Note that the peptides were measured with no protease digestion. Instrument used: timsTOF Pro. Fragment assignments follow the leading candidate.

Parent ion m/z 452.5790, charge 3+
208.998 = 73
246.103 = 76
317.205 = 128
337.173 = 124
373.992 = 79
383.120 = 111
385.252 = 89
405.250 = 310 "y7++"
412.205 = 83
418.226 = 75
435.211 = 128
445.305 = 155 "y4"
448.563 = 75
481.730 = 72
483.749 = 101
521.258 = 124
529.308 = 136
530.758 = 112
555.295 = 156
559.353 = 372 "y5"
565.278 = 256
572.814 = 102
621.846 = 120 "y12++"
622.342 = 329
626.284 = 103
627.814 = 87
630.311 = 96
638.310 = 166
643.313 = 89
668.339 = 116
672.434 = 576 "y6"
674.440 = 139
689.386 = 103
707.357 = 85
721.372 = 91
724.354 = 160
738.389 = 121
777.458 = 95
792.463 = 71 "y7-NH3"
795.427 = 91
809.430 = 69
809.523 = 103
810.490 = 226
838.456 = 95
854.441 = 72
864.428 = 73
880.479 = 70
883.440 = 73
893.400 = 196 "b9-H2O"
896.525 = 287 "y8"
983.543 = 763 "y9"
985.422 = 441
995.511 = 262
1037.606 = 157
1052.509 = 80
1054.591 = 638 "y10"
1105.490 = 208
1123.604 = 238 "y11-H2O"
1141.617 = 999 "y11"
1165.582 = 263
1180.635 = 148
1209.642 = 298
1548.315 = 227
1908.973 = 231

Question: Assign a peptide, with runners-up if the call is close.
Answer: [Acetyl]-ATSASSHLNKGIK, near certain